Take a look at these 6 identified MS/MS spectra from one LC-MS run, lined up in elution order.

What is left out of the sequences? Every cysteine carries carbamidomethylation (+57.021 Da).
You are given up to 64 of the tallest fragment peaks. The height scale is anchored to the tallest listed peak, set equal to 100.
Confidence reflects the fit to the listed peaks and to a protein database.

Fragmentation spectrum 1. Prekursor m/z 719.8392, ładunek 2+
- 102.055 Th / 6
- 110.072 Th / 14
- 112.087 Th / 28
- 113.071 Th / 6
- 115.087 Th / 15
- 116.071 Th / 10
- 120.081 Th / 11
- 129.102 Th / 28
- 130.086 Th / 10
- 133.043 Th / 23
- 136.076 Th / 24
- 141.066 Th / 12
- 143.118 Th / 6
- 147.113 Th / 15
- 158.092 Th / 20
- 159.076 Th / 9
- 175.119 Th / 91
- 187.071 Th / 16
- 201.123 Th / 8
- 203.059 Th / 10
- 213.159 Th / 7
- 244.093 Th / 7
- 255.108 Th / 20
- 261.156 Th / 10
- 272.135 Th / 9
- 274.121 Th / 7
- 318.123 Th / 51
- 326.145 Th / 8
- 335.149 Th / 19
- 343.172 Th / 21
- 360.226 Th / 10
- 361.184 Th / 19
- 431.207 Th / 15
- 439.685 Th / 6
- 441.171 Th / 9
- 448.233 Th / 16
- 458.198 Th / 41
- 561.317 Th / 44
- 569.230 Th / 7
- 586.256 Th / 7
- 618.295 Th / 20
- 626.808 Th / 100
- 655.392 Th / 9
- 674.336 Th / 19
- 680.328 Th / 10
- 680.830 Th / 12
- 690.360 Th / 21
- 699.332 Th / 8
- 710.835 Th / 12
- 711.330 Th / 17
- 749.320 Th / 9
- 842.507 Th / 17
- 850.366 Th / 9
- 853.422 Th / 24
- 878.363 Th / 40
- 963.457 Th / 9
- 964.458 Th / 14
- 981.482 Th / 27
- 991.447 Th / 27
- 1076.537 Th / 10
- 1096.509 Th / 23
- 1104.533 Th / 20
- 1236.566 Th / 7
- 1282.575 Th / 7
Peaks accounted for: {"175.119": "y1", "335.149": "y2", "448.233": "y3", "561.317": "y4", "690.360": "y5", "853.422": "y6", "981.482": "y7", "1096.509": "y8", "626.808": "y9²⁺", "187.071": "b2", "343.172": "b3", "458.198": "b4", "586.256": "b5", "749.320": "b6", "878.363": "b7", "439.685": "b7²⁺", "991.447": "b8", "1104.533": "b9", "158.092": "y1-NH3", "318.123": "y2-NH3", "431.207": "y3-NH3", "964.458": "y7-NH3", "618.295": "y9-NH3²⁺", "326.145": "b3-NH3", "441.171": "b4-NH3", "569.230": "b5-NH3", "159.076": "a2", "850.366": "a7", "963.457": "a8", "1076.537": "a9", "710.835": "precursor-H2O²⁺", "711.330": "precursor-NH3²⁺", "244.093": "int DQ", "272.135": "int DR", "274.121": "int LC", "102.055": "E immonium", "112.087": "R-NH3 immonium", "133.043": "C(cam) immonium", "136.076": "Y immonium"}
Putative IDs: {"ADRDQYELLCR": "very strong"}
Share of listed intensity explained: 74%; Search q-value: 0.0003; Residues whose order the peaks leave open: A1-D2

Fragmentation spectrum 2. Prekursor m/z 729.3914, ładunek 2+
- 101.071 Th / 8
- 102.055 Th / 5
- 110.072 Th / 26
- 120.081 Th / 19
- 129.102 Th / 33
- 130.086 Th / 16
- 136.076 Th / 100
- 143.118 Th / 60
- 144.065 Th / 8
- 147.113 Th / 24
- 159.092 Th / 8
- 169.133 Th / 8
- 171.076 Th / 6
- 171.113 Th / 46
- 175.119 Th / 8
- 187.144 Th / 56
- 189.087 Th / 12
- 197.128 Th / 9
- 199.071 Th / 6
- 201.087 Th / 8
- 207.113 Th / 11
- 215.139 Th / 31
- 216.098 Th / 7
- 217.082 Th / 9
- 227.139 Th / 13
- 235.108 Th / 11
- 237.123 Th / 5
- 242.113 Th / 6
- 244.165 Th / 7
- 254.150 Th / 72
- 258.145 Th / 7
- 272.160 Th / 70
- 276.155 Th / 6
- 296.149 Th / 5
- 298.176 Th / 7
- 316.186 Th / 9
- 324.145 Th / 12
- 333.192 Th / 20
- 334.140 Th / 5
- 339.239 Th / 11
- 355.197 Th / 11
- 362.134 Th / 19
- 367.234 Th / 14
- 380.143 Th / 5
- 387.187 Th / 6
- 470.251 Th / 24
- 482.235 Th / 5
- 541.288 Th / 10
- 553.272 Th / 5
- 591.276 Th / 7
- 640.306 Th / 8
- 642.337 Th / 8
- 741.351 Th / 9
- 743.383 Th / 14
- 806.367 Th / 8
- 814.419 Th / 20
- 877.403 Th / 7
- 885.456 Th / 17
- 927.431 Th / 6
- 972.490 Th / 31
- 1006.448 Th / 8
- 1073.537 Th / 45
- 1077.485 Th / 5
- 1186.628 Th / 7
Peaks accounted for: {"147.113": "y1", "333.192": "y2", "470.251": "y3", "541.288": "y4", "642.337": "y5", "743.383": "y6", "814.419": "y7", "885.456": "y8", "972.490": "y9", "1073.537": "y10", "1186.628": "y11", "171.113": "b2", "272.160": "b3", "129.102": "y1-H2O", "130.086": "y1-NH3", "254.150": "b3-H2O", "367.234": "b4-H2O", "143.118": "a2", "244.165": "a3", "171.076": "int TS-H2O", "187.144": "int IT-CO", "189.087": "int TS", "197.128": "int IT-H2O", "215.139": "int IT", "296.149": "int HW-CO", "298.176": "int TIT-H2O", "316.186": "int TIT", "324.145": "int HW", "110.072": "H immonium", "159.092": "W immonium"}
Putative IDs: {"GITITSAATTAHWK": "very strong"}
Share of listed intensity explained: 66%; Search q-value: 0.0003; Residues whose order the peaks leave open: G1-I2
Likely co-fragmented peptide: DTYAEASQWEEK (2+, m/z 728.82): b2 217.082, y2 276.155, b3 380.143, y4 591.276, y6 806.367, y7 877.403, y8 1006.448, y9 1077.485

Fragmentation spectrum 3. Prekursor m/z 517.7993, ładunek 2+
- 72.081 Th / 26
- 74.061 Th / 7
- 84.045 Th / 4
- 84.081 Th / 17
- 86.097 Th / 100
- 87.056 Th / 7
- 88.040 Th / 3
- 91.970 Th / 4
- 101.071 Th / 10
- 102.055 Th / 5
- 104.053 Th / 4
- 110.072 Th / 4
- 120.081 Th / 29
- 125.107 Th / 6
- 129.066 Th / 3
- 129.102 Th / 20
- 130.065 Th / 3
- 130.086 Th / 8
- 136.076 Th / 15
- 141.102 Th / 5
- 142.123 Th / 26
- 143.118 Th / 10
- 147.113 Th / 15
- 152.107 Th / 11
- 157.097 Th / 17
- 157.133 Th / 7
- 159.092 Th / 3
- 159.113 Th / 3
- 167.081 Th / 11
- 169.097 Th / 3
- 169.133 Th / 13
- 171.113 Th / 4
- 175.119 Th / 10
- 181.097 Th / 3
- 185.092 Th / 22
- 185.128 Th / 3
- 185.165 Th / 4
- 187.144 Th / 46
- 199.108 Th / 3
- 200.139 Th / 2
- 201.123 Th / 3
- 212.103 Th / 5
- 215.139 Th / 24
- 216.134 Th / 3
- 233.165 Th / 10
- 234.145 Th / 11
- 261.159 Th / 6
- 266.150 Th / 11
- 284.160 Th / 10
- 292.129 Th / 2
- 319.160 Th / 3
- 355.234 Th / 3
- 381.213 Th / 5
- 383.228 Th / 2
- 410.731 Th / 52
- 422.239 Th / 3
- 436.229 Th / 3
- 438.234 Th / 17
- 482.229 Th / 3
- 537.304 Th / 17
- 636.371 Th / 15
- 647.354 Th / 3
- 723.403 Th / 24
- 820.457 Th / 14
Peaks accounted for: {"147.113": "y1", "234.145": "y2", "381.213": "y3", "438.234": "y4", "537.304": "y5", "636.371": "y6", "723.403": "y7", "820.457": "y8", "410.731": "y8²⁺", "215.139": "b2", "129.102": "y1-H2O", "130.086": "y1-NH3", "216.134": "y2-H2O", "187.144": "a2", "157.097": "int VG", "167.081": "int PS-H2O", "171.113": "int TP-CO", "181.097": "int TP-H2O", "185.092": "int PS", "199.108": "int TP", "266.150": "int PSV-H2O", "284.160": "int PSV", "292.129": "int GFS", "383.228": "int PSVV", "72.081": "V immonium", "74.061": "T immonium", "84.081": "K-NH3 immonium", "86.097": "L/I immonium", "120.081": "F immonium"}
Putative IDs: {"LTPSVVGFSK": "very strong"}
Share of listed intensity explained: 71%; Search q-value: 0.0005; Residues whose order the peaks leave open: L1-T2

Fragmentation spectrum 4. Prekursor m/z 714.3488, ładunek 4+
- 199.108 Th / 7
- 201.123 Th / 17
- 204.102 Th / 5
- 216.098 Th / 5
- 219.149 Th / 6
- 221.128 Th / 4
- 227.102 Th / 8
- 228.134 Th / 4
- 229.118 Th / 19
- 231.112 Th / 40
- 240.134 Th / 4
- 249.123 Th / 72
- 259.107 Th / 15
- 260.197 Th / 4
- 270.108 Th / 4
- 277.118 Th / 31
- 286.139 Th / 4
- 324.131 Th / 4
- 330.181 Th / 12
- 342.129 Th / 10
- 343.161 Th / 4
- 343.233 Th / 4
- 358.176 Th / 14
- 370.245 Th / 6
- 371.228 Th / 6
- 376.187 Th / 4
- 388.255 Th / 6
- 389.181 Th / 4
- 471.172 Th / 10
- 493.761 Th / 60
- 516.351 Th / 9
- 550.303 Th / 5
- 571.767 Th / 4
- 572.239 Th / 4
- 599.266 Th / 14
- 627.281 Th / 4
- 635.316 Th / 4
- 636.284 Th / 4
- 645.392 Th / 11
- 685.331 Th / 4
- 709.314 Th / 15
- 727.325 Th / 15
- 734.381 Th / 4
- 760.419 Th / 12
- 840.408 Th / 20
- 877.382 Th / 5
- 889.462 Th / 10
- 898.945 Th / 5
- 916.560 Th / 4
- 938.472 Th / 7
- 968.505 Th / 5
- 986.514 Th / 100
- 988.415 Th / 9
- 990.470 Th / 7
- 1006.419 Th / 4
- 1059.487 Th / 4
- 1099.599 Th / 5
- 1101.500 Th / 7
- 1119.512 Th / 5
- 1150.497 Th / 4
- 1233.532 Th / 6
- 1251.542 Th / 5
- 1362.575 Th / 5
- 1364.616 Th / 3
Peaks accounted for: {"260.197": "y2", "388.255": "y3", "516.351": "y4", "645.392": "y5", "760.419": "y6", "889.462": "y7", "986.514": "y8", "493.761": "y8²⁺", "1099.599": "y9", "550.303": "y9²⁺", "898.945": "y15²⁺", "277.118": "b2", "376.187": "b3", "370.245": "y3-H2O", "371.228": "y3-NH3", "968.505": "y8-H2O", "259.107": "b2-H2O", "358.176": "b3-H2O", "249.123": "a2", "199.108": "int PE-CO", "201.123": "int VE-CO", "227.102": "int PE", "229.118": "int VE", "286.139": "int VEG", "324.131": "int HAD", "342.129": "int PED", "471.172": "int PEDE", "599.266": "int PEDEK", "727.325": "int PEDEKQ"}
Putative IDs: {"EFVEGTFTFHADLCTLPEDEKQIK": "strong"}
Share of listed intensity explained: 68%; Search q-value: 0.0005; Residues whose order the peaks leave open: E1-F2, E4-F9, H10-T15, I23-K24

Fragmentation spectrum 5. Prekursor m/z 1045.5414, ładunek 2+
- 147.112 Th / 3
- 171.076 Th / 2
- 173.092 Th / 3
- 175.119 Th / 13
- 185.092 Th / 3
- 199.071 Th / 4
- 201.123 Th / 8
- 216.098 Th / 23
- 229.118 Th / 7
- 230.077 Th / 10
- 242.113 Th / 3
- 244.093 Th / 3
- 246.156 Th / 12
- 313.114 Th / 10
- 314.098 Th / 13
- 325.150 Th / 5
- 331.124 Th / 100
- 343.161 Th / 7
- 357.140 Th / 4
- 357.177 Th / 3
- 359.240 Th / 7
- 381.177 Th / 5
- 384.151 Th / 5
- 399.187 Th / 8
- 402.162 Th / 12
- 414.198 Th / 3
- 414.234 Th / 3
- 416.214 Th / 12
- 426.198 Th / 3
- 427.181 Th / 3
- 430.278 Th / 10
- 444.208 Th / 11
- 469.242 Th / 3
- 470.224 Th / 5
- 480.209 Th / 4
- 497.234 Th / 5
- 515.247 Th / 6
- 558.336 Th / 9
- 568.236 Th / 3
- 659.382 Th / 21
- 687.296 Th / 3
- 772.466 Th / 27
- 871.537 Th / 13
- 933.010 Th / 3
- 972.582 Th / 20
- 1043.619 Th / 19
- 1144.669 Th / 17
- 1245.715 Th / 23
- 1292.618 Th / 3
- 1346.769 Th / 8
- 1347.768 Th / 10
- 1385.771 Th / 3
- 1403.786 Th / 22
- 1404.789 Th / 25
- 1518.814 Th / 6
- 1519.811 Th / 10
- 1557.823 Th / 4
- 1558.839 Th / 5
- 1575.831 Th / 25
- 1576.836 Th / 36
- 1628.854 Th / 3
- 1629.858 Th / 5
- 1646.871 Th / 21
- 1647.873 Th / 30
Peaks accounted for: {"175.119": "y1", "246.156": "y2", "359.240": "y3", "430.278": "y4", "558.336": "y5", "659.382": "y6", "772.466": "y7", "871.537": "y8", "972.582": "y9", "1043.619": "y10", "1144.669": "y11", "1245.715": "y12", "1346.769": "y13", "1403.786": "y14", "1518.814": "y15", "1575.831": "y16", "1646.871": "y17", "216.098": "b2", "331.124": "b3", "444.208": "b4", "515.247": "b5", "687.296": "b7", "1385.771": "y14-H2O", "1557.823": "y16-H2O", "1628.854": "y17-H2O", "199.071": "b2-NH3", "313.114": "b3-H2O", "314.098": "b3-NH3", "426.198": "b4-H2O", "427.181": "b4-NH3", "497.234": "b5-H2O", "416.214": "a4", "173.092": "int TA", "201.123": "int TV", "229.118": "int DI", "230.077": "int ND", "244.093": "int AGD", "343.161": "int NDI", "357.177": "int DIAG", "414.198": "int NDIA", "414.234": "int LTQA", "1347.768": "y13 M+1", "1404.789": "y14 M+1", "1519.811": "y15 M+1", "1558.839": "y16-H2O M+1", "1576.836": "y16 M+1", "1647.873": "y17 M+1"}
Putative IDs: {"TNDIAGDGTTTATVLTQAIAR": "very strong"}
Share of listed intensity explained: 90%; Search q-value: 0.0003; Residues whose order the peaks leave open: T1-N2

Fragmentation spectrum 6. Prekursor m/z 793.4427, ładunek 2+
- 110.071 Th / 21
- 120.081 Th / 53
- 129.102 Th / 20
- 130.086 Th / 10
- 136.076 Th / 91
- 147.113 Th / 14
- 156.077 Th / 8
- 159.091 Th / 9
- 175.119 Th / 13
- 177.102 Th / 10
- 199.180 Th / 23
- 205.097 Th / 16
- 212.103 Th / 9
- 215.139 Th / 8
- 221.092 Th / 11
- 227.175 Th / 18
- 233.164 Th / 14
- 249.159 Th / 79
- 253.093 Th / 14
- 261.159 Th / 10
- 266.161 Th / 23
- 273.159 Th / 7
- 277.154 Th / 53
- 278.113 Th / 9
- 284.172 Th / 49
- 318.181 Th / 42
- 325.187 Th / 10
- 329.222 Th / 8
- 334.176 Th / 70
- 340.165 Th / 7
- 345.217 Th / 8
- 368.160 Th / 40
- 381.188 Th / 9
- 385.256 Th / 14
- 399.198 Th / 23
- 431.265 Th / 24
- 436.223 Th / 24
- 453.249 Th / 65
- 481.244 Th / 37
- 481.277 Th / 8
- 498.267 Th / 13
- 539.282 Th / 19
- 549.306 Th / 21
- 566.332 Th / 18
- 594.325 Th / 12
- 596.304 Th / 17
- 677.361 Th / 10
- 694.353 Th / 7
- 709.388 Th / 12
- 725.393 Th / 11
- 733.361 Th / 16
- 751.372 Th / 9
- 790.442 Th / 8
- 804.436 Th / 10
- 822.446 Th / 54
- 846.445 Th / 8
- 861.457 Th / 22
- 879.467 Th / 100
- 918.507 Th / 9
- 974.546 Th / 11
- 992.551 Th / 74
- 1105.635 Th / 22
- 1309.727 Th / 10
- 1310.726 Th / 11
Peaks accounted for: {"147.113": "y1", "284.172": "y2", "399.198": "y3", "498.267": "y4", "725.393": "y7", "822.446": "y8", "879.467": "y9", "992.551": "y10", "1105.635": "y11", "1309.727": "y13", "277.154": "b2", "334.176": "b3", "481.244": "b4", "594.325": "b5", "918.507": "b9", "129.102": "y1-H2O", "130.086": "y1-NH3", "266.161": "y2-H2O", "381.188": "y3-H2O", "804.436": "y8-H2O", "861.457": "y9-H2O", "974.546": "y10-H2O", "249.159": "a2", "453.249": "a4", "566.332": "a5", "177.102": "int GF-CO", "199.180": "int IL-CO", "205.097": "int GF", "212.103": "int GPG", "221.092": "int YG", "227.175": "int IL", "233.164": "int FI-CO", "253.093": "int DH", "261.159": "int FI", "318.181": "int GFI", "325.187": "int LGPG", "368.160": "int YGF", "431.265": "int GFIL", "539.282": "int PGGLVD", "110.071": "H immonium", "120.081": "F immonium", "136.076": "Y immonium", "1310.726": "y13 M+1"}
Putative IDs: {"LYGFILGPGGLVDHK": "very strong"}
Share of listed intensity explained: 84%; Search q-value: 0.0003; Residues whose order the peaks leave open: L1-Y2, G10-L11

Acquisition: Digestion enzyme: trypsin. Spectra from Q Exactive, fragmentation method HCD.